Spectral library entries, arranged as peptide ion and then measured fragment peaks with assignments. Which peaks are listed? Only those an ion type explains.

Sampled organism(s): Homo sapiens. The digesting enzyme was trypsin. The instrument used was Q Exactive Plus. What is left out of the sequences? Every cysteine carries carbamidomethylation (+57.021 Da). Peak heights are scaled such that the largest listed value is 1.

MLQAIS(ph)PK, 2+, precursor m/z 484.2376
129.102  0.06 (y1-H2O), 130.086  0.02 (y1-NH3), 147.113  0.03 (y1),
217.136  1.00 (a2), 226.154  0.05 (y2-H2O), 242.149  0.06 (LQ internal),
244.165  0.28 (y2), 245.131  0.10 (b2), 313.186  0.19 (y3-H3PO4),
353.169  0.06 (y6-H2O²⁺), 373.189  0.05 (b3), 411.162  0.09 (y3),
426.271  0.21 (y4-H3PO4), 497.307  0.41 (y5-H3PO4), 595.284  0.14 (y5),
625.364  0.24 (y6-H3PO4), 706.316  0.25 (y6-NH3), 738.448  0.24 (y7-H3PO4),
836.428  0.06 (y7)
How sure: 0.90
Alternatives: MLQALS(ph)PK [0.05]

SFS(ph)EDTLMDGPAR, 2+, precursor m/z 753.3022
120.081  0.19 (immonium F), 175.119  0.07 (y1), 207.112  0.40 (a2),
235.108  0.16 (b2), 304.129  0.17 (b3-H3PO4), 343.206  0.05 (y3),
383.202  0.04 (y4-NH3), 400.230  1.00 (y4), 433.169  0.05 (b4-H3PO4),
515.257  0.28 (y5), 548.199  0.07 (b5-H3PO4), 646.295  0.60 (y6),
759.383  0.36 (y7), 860.425  0.43 (y8), 975.454  0.33 (y9)
How sure: 0.98

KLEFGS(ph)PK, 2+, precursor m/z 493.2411
120.081  0.05 (immonium F), 129.102  1.00 (y1-H2O), 147.113  0.11 (y1),
226.154  0.14 (y2-H2O), 242.185  0.07 (b2), 243.133  0.05 (LE internal),
244.165  0.46 (y2), 313.186  0.07 (y3-H3PO4), 370.207  0.19 (y4-H3PO4),
444.252  0.46 (p-H3PO4²⁺), 517.276  0.27 (y5-H3PO4), 615.253  0.08 (y5),
644.334  0.10 (b6-H3PO4), 646.318  0.50 (y6-H3PO4), 726.285  0.12 (y6-H2O),
741.393  0.06 (b7-H3PO4), 759.402  0.84 (y7-H3PO4), 857.375  0.19 (y7)
How sure: 0.99